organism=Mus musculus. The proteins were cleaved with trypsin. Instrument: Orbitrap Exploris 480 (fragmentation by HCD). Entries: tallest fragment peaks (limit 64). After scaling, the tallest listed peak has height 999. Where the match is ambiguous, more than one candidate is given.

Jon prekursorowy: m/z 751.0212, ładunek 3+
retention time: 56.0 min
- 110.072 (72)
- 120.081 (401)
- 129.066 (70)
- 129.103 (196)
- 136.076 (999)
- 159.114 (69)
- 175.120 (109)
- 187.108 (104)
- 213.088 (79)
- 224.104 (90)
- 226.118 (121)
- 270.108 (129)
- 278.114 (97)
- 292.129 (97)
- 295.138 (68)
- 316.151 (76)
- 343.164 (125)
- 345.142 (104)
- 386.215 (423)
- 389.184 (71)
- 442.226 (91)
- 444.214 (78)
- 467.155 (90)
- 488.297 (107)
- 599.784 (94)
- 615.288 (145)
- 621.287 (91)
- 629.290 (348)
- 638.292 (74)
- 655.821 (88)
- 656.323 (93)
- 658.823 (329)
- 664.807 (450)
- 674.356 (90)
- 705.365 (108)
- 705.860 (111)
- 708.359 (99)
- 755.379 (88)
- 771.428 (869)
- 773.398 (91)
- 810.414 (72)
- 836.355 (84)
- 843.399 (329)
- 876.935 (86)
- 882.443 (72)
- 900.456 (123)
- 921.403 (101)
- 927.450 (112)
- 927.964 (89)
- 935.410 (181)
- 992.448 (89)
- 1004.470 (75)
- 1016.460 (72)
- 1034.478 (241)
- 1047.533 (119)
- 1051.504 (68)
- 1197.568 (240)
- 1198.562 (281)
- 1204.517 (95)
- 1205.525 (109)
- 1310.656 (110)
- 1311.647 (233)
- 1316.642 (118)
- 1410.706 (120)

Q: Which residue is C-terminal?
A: Arginine (R)

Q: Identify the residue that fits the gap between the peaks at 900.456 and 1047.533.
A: The interval measures 147.077 and matches phenylalanine (F), residue mass 147.068.

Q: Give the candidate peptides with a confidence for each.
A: DKDENSFVGPDFEPWANKR (99%)

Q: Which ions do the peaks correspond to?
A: {"imm. F": 120.081, "y1": 175.120, "b2-H2O": 226.118, "GPD internal": 270.108, "b6++": 345.142, "y6++": 386.215, "y7-NH3++": 442.226, "y4": 488.297, "y11++": 658.823, "y12++": 708.359, "y6": 771.428, "b7": 836.355, "y15++": 882.443, "y7": 900.456, "b8": 935.410, "b9": 992.448, "y17++": 1004.470, "y8": 1047.533, "b11": 1204.517, "b11 isotope": 1205.525, "y11": 1316.642}

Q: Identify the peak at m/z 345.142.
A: Assignment for m/z 345.142: b6++, i.e. the first 6 residues (DKDENS), charge 2+.

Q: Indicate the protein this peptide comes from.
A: VPS35 endosomal protein-sorting factor-like (Vps35l, Q8BWQ6), residues 103 to 121.